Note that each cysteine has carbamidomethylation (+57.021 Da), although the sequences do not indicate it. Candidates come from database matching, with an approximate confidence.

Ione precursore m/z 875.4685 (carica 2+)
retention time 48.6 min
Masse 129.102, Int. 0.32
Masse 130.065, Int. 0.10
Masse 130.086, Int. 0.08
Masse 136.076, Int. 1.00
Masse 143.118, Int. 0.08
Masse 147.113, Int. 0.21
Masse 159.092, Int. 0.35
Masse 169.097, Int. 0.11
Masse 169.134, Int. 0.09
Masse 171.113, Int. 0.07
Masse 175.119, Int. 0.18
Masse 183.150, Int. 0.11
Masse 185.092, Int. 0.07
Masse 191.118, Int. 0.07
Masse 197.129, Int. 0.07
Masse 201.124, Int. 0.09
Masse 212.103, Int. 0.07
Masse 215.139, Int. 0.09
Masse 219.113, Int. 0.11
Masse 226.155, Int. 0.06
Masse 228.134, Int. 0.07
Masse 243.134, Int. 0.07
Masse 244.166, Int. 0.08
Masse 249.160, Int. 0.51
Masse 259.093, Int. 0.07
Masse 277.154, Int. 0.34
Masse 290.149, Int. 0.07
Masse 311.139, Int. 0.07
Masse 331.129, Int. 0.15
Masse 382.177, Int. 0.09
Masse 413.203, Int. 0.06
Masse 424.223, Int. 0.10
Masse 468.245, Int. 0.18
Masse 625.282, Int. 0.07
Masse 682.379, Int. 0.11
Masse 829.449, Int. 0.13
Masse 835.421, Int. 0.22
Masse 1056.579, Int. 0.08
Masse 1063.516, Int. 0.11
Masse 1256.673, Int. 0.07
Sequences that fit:
1. LYFAAQNLFTITGYK (confidence 99%)
Modified residues: none; Elemental formula: C85H124N18O22; Calculated mass: 1748.9138 Da; Precursor error: +5.0 ppm; Order not fixed by the main ion series: L1-Y2, A4-Q6, N7-L8, T10-I11, T12-Y14
Fragment annotation: 129.102 = y1-H2O | 130.086 = y1-NH3 | 136.076 = Y immonium | 147.113 = y1 | 191.118 = FA-CO internal | 197.129 = TI-H2O internal | 215.139 = TI internal | 219.113 = FA internal | 228.134 = NL internal | 249.160 = a2 | 277.154 = b2 | 290.149 = FAA internal | 311.139 = YF internal | 382.177 = YFA internal | 424.223 = b3 | 468.245 = y4 | 682.379 = y6 | 829.449 = y7 | 1056.579 = y9

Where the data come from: Proteins were subjected to digestion with trypsin. Note that the data were acquired on Q Exactive with HCD fragmentation.